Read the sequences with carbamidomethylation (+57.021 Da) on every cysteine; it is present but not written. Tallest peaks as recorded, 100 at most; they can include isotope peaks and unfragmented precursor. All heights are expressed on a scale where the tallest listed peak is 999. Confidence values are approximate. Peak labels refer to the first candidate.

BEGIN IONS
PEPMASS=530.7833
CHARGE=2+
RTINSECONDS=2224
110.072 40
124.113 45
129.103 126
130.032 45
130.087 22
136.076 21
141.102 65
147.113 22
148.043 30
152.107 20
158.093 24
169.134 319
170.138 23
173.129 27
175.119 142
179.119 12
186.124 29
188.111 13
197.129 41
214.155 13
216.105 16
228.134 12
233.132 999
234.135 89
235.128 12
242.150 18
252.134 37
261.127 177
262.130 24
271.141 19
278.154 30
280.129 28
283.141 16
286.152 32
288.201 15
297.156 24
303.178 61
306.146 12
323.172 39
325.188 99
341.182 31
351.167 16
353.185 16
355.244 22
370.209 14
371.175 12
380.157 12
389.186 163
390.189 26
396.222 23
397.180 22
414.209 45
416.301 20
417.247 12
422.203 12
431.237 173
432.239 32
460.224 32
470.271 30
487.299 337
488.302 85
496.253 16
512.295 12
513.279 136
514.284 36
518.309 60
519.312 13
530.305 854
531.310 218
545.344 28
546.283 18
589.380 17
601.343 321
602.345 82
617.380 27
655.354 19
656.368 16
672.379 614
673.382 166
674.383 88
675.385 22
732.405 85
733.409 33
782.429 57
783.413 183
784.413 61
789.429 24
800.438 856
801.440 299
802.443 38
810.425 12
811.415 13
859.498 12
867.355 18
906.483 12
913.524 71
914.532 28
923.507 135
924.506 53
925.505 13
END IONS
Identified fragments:
- y1 +R, 175.119
- y2 +Q, 303.178
- y3 +Q, 431.237
- y5 +AV, 601.343
- y6 +A, 672.379
- y7 +Q, 800.438
- y8 +I, 913.524
- b2 +M[Oxidation]I, 261.127
- b3 +Q, 389.186
- b4 +A, 460.224
- y1-NH3, 158.093
- y2-NH3, 286.152
- y3-NH3, 414.209
- y4-H2O, 512.295
- y4-NH3, 513.279
- y6-NH3, 655.354
- y7-NH3, 783.413
- b2-CH4SO, 197.129
- b3-CH4SO, 325.188
- b3-H2O, 371.175
- b4-CH4SO, 396.222
- a2, 233.132
- int. IQ-CO, 214.155
- int. VQ, 228.134
- int. IQ, 242.150
- int. QAA, 271.141
- int. QAAV, 370.209
- a2 M+1, 234.135
- b2 M+1, 262.130
- b3 M+1, 390.189
- y3 M+1, 432.239
- y4-NH3 M+1, 514.284
- y5 M+1, 602.345
- y6 M+1, 673.382
- y7-NH3 M+1, 784.413
- y7 M+1, 801.440
- y7 M+2, 802.443
- y8 M+1, 914.532
Call: M[Oxidation]IQAAVQQR, probability 99%
PTMs: oxidation on M1 | Error: +2.4 ppm | Protein match: Sedoheptulokinase (SHPK, Q9UHJ6) | Residues: 354-362 | Stretches of unproven order: A5-V6
Likely co-fragmented peptide: RVVYVDGKEEIRK (3+, m/z 530.97): y1 147.113, b3 355.244, y3 416.301, b4 518.309, y4 545.344, b5 617.380, y5 674.383, b6 732.405, b7 789.429, y7 859.498

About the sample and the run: Organism(s): Homo sapiens. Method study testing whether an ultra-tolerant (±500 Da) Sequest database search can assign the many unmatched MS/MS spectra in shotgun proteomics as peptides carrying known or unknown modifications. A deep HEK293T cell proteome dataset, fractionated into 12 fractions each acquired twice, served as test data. Sample details: strain: HEK293T; material: cells; method: Q Exactive, data-dependent MS/MS. Proteolysis was carried out with trypsin. Note that fragmentation was by HCD.